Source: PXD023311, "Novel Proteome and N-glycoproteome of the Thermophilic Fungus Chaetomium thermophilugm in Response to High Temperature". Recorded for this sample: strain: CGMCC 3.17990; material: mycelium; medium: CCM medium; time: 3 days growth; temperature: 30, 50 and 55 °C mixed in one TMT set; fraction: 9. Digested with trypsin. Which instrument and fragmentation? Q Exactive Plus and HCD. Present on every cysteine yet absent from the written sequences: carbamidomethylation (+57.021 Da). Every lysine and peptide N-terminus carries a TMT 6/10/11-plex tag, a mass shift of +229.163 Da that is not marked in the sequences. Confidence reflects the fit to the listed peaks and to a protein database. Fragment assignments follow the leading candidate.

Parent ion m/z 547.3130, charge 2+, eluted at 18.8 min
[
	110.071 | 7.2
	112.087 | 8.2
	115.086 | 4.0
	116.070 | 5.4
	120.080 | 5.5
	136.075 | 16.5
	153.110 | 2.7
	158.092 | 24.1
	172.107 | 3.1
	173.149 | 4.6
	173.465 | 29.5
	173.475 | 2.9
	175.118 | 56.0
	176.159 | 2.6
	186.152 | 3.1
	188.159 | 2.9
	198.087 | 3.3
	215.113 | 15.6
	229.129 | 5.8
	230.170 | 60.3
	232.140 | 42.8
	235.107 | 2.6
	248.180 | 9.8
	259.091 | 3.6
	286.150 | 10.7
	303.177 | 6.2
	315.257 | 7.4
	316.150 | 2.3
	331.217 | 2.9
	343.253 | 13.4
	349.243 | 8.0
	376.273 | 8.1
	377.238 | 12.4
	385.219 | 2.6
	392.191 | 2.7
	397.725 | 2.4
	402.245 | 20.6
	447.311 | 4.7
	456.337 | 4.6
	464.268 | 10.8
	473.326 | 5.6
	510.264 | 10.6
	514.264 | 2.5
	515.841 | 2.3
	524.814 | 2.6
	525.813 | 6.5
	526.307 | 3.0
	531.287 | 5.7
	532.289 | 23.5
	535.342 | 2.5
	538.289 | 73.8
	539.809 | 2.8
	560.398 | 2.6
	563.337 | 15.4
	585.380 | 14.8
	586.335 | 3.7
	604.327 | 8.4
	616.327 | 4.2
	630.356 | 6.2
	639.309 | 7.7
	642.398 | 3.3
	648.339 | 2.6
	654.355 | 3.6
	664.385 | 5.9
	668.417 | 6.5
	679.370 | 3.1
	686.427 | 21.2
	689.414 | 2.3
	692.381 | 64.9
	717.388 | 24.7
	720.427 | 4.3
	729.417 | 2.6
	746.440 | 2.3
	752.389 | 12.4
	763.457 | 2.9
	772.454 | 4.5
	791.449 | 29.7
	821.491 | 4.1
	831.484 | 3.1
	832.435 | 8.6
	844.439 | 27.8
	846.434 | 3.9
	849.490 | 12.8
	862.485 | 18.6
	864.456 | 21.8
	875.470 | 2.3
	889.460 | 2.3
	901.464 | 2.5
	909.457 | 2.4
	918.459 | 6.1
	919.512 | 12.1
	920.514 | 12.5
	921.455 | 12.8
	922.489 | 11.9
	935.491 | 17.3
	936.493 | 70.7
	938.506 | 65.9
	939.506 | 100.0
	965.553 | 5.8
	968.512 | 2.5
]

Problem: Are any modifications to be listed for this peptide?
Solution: Nope.

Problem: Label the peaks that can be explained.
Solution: 175.118 y1 +R, 232.140 y2 +G, 303.177 y3 +A, 402.245 y4 +V, 531.287 y5 +E, 630.356 y6 +V, 717.388 y7 +S, 377.238 b1 +F, 464.268 b2 +S, 563.337 b3 +V, 692.381 b4 +E, 791.449 b5 +V, 862.485 b6 +A, 919.512 b7 +G, 158.092 y1-NH3, 215.113 y2-NH3, 286.150 y3-NH3, 385.219 y4-NH3, 514.264 y5-NH3, 349.243 a1, 535.342 a3, 664.385 a4, 763.457 a5, 316.150 internal SVE, 112.087 imm(R-NH3), 120.080 imm(F), 230.170 whole tag, 920.514 b7 M+1

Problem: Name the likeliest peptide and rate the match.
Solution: FSVEVAGR
Reliability: confident

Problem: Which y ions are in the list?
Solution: y1, y2, y3, y4, y5, y6 and y7.

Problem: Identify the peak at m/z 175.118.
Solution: The signal at m/z 175.118 is annotated y1: the last residue (R), charge 1+.

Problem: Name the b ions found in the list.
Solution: b1, b2, b3, b4, b5, b6 and b7.